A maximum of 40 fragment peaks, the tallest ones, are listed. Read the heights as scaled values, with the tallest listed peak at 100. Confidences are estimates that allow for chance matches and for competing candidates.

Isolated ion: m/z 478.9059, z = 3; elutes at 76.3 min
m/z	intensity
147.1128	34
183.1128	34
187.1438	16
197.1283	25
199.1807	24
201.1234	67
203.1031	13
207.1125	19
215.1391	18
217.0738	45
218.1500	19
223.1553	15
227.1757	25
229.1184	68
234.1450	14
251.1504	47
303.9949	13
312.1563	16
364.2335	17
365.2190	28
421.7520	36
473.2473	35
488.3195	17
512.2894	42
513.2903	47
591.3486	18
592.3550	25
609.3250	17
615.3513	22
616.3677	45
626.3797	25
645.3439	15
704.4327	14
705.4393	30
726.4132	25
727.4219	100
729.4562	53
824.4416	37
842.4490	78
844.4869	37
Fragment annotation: 203.1031 = a2; 645.3439 = y5
Ranked matches:
* TEFFQHLIEDR, 0.60
Neutral mass: 1433.696 Da

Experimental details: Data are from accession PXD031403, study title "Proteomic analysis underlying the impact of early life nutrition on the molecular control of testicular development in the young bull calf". The sample analysed here came from Bos taurus. Sample conditions: material: testes parenchyma. The peptides come from proteins digested with trypsin. Fragmentation was carried out by HCD, with Q Exactive as the instrument.